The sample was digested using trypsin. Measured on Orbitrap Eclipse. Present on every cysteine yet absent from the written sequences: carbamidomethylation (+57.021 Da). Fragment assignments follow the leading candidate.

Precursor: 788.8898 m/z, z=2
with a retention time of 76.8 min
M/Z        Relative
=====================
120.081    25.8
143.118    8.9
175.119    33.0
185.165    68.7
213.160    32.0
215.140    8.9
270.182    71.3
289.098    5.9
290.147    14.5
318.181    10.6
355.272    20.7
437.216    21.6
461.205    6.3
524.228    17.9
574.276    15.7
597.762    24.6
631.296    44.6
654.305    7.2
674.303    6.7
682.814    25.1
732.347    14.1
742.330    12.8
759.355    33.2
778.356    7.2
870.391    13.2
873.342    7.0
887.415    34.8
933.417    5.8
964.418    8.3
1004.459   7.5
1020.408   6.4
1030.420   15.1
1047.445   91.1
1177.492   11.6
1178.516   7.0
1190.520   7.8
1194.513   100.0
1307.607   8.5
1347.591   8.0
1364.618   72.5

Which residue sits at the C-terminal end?
Arginine (R)

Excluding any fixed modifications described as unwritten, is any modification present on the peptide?
No.

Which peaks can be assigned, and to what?
175.119 (y1), 290.147 (y2), 437.216 (y3), 574.276 (y4), 631.296 (y5), 759.355 (y6), 887.415 (y7), 1047.445 (y8), 524.228 (y8^2), 1194.513 (y9), 597.762 (y9^2), 1307.607 (y10), 654.305 (y10^2), 1364.618 (y11), 682.814 (y11^2), 732.347 (y12^2), 213.160 (b2), 270.182 (b3), 742.330 (y6-NH3), 870.391 (y7-NH3), 1030.420 (y8-NH3), 1177.492 (y9-NH3), 1347.591 (y11-NH3), 674.303 (y11-NH3^2), 185.165 (a2), 289.098 (int. CQ), 318.181 (int. GLF), 120.081 (F immonium)

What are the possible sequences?
#1 LVGLFCQQGHFDR (99%)

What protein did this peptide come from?
Biotin-dependent acetyl-/propionyl-coenzyme A carboxylase beta6 subunit (accD6, P9WQH5), residues 208 to 220.

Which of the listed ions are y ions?
y1, y2, y3, y4, y5, y6, y7, y8, y9, y10, y11 and y12.

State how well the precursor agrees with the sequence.
Calculation gives m/z 788.8881, hence an error of +2.2 ppm.